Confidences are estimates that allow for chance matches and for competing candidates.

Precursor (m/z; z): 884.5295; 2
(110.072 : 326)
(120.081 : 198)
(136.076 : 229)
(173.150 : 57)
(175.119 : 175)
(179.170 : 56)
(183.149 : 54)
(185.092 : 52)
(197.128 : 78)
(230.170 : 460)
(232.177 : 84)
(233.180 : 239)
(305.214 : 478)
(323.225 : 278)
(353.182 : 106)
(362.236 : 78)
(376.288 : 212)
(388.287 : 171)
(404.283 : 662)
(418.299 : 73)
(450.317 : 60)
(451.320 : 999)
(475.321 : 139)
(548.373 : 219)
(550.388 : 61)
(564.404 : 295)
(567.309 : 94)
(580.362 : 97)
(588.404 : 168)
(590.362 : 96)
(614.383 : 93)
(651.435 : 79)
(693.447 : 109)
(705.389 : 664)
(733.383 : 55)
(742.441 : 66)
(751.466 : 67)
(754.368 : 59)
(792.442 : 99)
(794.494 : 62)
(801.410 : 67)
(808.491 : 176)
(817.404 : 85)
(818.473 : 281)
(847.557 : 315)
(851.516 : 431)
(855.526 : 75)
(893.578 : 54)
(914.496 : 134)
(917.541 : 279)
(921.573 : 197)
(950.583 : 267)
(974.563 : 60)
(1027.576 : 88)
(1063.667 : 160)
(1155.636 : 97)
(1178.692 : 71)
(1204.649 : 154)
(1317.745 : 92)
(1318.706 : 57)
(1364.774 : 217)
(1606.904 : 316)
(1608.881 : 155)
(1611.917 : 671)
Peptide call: [TMTpro]-VWDIVGTELK[TMTpro] (very high)
Chemical formula: C70[13C]14H136N14[15N]4O22
Monoisotopic mass: 1767.0428 Da
Explained intensity: 46%
Bond coverage: 9 of 9
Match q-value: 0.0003
Organism: Python bivittatus
Residues the ladder does not order: none
Marked peaks:
- y1, 451.320
- b3, 705.389
- b1, 404.283
- whole tag, 305.214
- y5, 851.516
- y2, 564.404
- b4, 818.473
- b5, 917.541
- y6, 950.583
- y9, 1364.774
- a1, 376.288
- y7, 1063.667
- b8, 1204.649
- y3, 693.447
- b2, 590.362
- b9, 1317.745
- y8, 1178.692
- y4, 794.494
- b6, 974.563

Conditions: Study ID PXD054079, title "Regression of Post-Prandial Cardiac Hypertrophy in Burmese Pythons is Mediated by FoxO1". Biological source: Python bivittatus. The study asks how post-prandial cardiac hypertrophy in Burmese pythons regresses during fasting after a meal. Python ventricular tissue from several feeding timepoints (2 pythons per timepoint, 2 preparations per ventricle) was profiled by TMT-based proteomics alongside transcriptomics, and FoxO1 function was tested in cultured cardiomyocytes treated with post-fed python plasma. Sample conditions: material: heart ventricle tissue; mixed: pooled feeding timepoints (TMT multiplex). Peptides were generated by digestion with trypsin. Spectra were acquired on Q Exactive HF-X. Peaks come from MaxQuant's processed lists, in which most multiply charged fragments are given as 1+.